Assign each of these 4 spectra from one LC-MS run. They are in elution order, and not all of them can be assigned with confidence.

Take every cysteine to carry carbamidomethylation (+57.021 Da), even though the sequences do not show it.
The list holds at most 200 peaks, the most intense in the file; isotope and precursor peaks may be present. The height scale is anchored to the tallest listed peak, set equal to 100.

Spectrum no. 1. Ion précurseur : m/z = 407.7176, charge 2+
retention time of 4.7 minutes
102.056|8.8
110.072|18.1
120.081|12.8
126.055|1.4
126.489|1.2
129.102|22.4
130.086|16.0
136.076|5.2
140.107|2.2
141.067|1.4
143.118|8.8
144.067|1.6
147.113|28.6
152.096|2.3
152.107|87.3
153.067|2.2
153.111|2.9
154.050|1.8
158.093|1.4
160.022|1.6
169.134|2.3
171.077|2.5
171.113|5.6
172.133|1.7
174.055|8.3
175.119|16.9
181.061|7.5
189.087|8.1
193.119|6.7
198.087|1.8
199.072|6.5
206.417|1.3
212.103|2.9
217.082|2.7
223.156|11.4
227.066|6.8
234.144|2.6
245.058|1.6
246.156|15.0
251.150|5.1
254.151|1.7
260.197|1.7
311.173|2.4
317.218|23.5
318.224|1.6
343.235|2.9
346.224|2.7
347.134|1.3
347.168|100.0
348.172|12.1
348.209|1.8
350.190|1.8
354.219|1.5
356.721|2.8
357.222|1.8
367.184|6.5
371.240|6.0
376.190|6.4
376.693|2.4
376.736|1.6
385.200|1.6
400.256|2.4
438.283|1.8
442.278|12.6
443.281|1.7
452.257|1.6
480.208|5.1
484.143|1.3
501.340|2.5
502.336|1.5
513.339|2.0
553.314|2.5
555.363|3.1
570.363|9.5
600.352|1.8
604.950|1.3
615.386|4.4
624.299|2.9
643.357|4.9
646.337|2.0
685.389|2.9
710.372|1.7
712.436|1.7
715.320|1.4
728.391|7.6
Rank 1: EDGK(cr)GLK
ID confidence: very strong
Alternative assignments: none
Error: -3.2 ppm; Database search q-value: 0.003
Ions assigned:
  147.113 y1
  317.218 y3
  129.102 y1-H2O
  130.086 y1-NH3
  570.363 y5
  102.056 a1
  227.066 b2-H2O
  480.208 b4-H2O
  685.389 y6
  217.082 a2
  513.339 y4
  260.197 y2
  318.224 y3 M+1

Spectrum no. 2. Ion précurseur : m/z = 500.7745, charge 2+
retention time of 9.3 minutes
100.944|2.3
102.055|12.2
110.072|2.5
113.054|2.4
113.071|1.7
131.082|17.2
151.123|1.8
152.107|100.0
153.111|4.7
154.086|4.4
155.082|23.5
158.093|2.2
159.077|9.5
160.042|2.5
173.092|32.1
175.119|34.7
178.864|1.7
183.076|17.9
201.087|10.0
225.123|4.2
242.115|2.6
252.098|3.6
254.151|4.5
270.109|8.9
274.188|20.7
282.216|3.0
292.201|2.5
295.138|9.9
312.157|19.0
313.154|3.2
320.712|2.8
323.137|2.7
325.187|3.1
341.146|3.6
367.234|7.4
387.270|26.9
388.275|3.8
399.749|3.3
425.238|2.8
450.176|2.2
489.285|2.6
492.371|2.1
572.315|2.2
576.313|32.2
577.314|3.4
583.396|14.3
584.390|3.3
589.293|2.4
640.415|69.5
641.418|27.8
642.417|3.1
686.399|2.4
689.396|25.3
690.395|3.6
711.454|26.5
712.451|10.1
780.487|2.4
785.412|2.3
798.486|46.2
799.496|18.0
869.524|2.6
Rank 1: DK(cr)ISAAATR
ID confidence: weak
Alternative assignments: none
Ions assigned:
  175.119 y1
  576.313 y6
  689.396 y7
  312.157 b2
  690.395 y7 M+1
  577.314 y6 M+1
  425.238 b3
  489.285 y5
  158.093 y1-NH3

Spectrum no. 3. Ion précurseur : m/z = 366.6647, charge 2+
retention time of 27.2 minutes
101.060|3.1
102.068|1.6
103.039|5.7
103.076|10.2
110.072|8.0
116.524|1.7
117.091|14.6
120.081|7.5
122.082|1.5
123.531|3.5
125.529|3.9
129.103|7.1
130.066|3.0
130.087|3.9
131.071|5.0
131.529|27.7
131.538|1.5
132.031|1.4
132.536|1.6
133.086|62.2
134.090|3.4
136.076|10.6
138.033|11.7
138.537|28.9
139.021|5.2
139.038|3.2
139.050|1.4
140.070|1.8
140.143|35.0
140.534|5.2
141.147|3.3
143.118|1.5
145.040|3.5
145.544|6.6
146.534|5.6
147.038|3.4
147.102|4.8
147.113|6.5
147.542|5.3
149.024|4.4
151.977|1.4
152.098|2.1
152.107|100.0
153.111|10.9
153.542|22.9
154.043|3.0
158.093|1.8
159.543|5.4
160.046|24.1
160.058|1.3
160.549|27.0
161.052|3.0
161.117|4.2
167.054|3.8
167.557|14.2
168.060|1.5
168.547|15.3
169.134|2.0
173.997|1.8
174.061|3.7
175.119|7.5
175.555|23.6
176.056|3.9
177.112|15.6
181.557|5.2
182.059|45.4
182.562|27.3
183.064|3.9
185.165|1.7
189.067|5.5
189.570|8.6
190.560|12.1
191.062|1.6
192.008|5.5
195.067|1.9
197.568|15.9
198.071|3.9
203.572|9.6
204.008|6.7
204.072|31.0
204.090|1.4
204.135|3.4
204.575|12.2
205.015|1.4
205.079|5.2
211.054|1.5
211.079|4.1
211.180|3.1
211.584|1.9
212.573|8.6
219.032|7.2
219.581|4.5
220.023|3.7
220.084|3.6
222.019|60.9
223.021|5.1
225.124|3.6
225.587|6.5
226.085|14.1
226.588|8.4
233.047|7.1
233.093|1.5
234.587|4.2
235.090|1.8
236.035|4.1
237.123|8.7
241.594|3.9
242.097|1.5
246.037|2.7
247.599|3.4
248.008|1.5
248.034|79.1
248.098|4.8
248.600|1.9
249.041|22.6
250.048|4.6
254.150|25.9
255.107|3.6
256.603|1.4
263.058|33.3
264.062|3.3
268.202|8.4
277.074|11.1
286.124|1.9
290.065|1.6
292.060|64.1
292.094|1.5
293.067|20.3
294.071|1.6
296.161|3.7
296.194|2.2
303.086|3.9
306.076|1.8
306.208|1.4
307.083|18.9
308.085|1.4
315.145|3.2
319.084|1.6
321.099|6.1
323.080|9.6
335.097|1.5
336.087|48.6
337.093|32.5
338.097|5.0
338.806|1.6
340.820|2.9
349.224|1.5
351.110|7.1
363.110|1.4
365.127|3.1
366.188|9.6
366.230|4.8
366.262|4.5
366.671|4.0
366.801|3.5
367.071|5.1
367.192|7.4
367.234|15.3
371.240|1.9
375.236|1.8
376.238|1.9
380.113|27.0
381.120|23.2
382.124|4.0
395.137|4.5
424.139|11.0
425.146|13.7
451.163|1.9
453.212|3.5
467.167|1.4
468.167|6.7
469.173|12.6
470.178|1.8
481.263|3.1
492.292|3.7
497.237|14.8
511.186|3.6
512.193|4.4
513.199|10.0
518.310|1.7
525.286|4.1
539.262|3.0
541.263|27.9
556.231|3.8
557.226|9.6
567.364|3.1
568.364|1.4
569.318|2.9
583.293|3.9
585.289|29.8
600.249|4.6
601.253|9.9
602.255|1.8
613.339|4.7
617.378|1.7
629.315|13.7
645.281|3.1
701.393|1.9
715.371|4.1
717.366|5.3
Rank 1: no reliable match

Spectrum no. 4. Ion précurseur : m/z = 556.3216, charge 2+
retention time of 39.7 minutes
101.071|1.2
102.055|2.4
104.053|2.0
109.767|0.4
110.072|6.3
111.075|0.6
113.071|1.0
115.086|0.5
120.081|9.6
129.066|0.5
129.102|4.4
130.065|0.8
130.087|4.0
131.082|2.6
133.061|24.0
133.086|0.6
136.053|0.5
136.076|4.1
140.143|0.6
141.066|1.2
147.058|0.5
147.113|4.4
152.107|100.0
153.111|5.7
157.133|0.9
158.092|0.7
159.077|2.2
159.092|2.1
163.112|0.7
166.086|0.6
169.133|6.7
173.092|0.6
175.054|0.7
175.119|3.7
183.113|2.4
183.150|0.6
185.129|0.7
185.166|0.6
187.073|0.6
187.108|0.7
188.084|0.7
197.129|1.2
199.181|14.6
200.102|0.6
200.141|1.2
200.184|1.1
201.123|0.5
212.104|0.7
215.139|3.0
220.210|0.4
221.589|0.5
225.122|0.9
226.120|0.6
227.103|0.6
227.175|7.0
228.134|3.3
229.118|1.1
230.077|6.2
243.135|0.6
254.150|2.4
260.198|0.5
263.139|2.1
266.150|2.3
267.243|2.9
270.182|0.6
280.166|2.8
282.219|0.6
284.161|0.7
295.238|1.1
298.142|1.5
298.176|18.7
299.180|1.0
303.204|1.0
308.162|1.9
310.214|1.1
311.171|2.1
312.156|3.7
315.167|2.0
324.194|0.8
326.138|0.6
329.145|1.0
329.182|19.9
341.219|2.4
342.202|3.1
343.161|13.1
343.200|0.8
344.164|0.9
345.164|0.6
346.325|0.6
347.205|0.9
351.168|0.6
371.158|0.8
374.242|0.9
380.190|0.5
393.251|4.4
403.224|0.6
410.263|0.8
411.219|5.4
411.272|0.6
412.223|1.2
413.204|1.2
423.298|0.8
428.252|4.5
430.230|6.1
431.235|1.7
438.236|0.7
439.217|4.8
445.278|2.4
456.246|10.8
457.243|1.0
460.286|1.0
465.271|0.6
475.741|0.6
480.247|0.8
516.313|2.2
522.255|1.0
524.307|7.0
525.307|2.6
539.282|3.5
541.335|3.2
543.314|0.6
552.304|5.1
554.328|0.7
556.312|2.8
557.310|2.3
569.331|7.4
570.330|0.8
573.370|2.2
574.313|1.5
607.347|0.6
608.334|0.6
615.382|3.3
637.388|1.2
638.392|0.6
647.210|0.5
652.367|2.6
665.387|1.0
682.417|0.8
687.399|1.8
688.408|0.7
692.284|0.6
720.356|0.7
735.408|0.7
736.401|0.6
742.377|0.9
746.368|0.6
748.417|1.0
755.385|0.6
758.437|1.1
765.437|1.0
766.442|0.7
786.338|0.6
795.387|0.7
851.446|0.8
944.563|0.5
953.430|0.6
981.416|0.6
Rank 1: no reliable match

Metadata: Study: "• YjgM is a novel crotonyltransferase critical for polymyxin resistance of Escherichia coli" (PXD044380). Sample from Escherichia coli. Whole-cell protein digested with trypsin; crotonyl-lysine peptides enriched with anti-crotonyl resin; nanoLC on a 15 cm C18 column with a 40 min gradient; NSI Q Exactive Plus MS/MS. The proteins were cleaved with trypsin. Fragmented using HCD.